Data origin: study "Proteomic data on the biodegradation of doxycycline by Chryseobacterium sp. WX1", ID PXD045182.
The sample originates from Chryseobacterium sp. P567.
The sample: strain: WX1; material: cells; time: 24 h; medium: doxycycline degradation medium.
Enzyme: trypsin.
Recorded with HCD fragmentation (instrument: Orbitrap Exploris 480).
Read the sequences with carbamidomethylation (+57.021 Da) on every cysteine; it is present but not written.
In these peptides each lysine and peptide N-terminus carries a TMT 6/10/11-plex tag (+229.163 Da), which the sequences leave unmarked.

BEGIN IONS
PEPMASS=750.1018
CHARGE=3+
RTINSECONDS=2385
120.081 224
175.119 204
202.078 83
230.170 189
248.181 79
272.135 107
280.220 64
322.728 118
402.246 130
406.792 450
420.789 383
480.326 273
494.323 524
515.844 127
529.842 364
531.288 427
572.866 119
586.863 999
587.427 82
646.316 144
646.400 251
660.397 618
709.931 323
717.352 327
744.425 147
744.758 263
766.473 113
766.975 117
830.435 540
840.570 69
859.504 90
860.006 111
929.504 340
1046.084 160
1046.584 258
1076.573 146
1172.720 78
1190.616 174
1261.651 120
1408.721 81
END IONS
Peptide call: KGPVFANFVLADEINR
ID confidence: 0.99
Alternatives: none found
Modifications: only the fixed ones
Monoisotopic mass: 2247.2781 Da
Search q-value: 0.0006
Neutral mass: 2247.284 Da
Residues the ladder does not order: P3-V4, I14-N15
Explained peaks: {"120.081": "imm. F", "175.119": "y(1)", "230.170": "tag ion", "272.135": "y(2)-NH3", "322.728": "b(2)²⁺", "402.246": "y(3)", "420.789": "b(4)²⁺", "494.323": "b(5)²⁺", "529.842": "b(6)²⁺", "531.288": "y(4)", "586.863": "b(7)²⁺", "587.427": "b(1)", "646.316": "y(5)", "660.397": "b(8)²⁺", "709.931": "b(9)²⁺", "717.352": "y(6)", "744.425": "p-NH3³⁺", "744.758": "p-NH3³⁺+i", "766.473": "b(10)²⁺", "766.975": "b(10)²⁺+i", "830.435": "y(7)", "840.570": "b(4)", "859.504": "b(12)²⁺", "860.006": "b(12)²⁺+i", "929.504": "y(8)", "1076.573": "y(9)", "1172.720": "b(7)", "1190.616": "y(10)", "1261.651": "y(11)", "1408.721": "y(12)"}